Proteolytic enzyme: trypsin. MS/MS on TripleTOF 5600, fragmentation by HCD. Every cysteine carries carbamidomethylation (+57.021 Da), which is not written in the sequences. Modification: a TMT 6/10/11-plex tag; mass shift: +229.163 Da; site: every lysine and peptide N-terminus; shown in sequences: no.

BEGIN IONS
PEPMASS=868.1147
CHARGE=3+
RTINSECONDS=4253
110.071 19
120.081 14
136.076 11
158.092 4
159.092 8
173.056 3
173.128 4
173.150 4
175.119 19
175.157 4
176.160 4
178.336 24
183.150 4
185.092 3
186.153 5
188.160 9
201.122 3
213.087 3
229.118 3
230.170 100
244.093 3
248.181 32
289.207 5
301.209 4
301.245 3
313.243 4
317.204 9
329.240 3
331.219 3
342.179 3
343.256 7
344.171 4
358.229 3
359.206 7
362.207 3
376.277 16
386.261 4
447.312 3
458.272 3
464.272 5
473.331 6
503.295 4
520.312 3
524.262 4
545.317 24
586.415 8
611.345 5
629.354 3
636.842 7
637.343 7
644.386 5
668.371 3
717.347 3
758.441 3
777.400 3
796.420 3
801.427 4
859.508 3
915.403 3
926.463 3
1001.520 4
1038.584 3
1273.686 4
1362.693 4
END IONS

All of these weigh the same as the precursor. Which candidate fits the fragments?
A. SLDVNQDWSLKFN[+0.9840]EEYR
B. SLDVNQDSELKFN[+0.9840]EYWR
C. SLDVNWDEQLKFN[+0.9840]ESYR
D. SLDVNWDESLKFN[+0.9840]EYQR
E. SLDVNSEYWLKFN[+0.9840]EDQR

B, that is, SLDVNQDSELKFN[+0.9840]EYWR. The number of matched b and y ions is 6 for A, 9 for B, 4 for C, 4 for D and 4 for E.

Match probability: 0.90
Matched peaks: y1 at 175.119, y3 at 524.262, y6 at 915.403, y7(2+) at 636.842, y10(2+) at 801.427, b1 at 317.204, b3 at 545.317, b4 at 644.386, b5 at 758.441, b7 at 1001.520, y1-NH3 at 158.092, y2-NH3 at 344.171, a1 at 289.207, internal VNQ at 342.179, imm(F) at 120.081, imm(Y) at 136.076, imm(W) at 159.092, tag ion at 230.170, y7(2+) isotope at 637.343